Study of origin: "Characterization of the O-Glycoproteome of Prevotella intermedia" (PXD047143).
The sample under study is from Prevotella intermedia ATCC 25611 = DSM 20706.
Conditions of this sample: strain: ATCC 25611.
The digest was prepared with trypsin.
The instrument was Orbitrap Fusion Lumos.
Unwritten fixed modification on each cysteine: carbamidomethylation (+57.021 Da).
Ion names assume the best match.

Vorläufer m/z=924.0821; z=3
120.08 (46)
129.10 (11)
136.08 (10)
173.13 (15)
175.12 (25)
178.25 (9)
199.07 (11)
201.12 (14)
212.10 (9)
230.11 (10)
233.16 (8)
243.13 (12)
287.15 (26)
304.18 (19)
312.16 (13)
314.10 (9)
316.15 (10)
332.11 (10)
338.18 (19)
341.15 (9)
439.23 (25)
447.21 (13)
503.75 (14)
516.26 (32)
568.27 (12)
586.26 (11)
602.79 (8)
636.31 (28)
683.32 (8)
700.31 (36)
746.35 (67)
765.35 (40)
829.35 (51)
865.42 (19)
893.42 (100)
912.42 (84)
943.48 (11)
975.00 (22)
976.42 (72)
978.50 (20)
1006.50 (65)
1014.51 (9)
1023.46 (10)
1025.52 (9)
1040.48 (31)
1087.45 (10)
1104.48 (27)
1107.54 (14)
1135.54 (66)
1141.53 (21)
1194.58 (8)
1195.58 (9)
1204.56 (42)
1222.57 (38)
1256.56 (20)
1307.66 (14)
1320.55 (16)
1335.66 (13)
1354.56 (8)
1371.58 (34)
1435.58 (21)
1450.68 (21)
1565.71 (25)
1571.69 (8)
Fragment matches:
ion	m/z
y1 +R	175.12
y2 +Y	338.18
y3 +T	439.23
y4 +M(ox)	586.26
y5 +N	700.31
y6 +E	829.35
y7 +F	976.42
y8 +Q	1104.48
y10 +DT	1320.55
y11 +D	1435.58
b2 +FR	304.18
b4 +PD	516.26
b6 +TE	746.35
b7 +F	893.42
b7(2+)	447.21
b8 +L	1006.50
b8(2+)	503.75
b9 +E	1135.54
b9(2+)	568.27
b10 +S	1222.57
b11 +L	1335.66
b12 +D	1450.68
b13 +D	1565.71
y5-CH4SO	636.31
y6-CH4SO	765.35
y7-CH4SO	912.42
y8-CH4SO	1040.48
y8-NH3	1087.45
y9-CH4SO	1141.53
y10-CH4SO	1256.56
y11-CH4SO	1371.58
y13-CH4SO	1571.69
b2-NH3	287.15
b10-H2O	1204.56
b10-H2O(2+)	602.79
a7	865.42
a8	978.50
a9	1107.54
a10	1194.58
a11	1307.66
internal-SL-CO	173.13
internal-SL	201.12
internal-TQ-H2O	212.10
internal-TQ	230.11
internal-LE	243.13
internal-DDT-H2O	314.10
internal-SLD	316.15
internal-DDT	332.11
immonium F	120.08
immonium Y	136.08
a10 iso1	1195.58
Proposed peptide: FRPDTEFLESLDDTQFENM(ox)TYR (confidence 0.99)
Modifications: oxidation on M19; Matched intensity: 91%; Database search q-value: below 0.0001; Order not fixed by the main ion series: F1-R2, P3-D4, T5-E6